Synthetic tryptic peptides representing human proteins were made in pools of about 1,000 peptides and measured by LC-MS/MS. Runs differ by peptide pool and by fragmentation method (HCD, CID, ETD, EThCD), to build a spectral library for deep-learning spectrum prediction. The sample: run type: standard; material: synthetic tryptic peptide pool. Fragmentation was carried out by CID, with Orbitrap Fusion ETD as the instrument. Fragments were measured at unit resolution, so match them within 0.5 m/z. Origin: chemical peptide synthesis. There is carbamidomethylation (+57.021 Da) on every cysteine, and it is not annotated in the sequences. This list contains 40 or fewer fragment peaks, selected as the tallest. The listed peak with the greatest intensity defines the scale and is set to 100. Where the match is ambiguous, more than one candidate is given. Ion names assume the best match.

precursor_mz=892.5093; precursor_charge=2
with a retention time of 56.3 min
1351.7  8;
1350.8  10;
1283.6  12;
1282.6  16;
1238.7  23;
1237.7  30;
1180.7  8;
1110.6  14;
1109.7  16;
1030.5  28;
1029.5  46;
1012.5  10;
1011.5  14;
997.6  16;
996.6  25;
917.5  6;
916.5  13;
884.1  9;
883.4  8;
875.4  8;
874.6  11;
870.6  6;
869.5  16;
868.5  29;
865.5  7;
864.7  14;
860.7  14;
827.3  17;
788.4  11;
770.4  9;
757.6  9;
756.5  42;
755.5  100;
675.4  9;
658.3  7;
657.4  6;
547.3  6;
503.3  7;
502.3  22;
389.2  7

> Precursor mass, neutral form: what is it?
1783.004 Da, the result of (m/z minus 1.00728) times 2.

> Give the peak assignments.
  389.2 y3
  502.3 y4
  658.3 y6
  755.5 y7
  868.5 y8
  996.6 y9
  1109.7 y10
  1180.7 y11
  1237.7 y12
  1350.8 y13
  547.3 b6
  675.4 b8
  788.4 b9
  916.5 b10
  1029.5 b11
  1282.6 b14
  657.4 b8-H2O
  770.4 b9-H2O
  1011.5 b11-H2O
  883.4 precursor-H2O++
  503.3 y4 isotope
  756.5 y7 isotope
  869.5 y8 isotope
  917.5 b10 isotope
  997.6 y9 isotope
  1030.5 b11 isotope
  1110.6 y10 isotope
  1238.7 y12 isotope
  1283.6 b14 isotope
  1351.7 y13 isotope

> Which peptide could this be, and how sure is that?
M(+15.99)SAGALGALQLPGVLTRL [99%]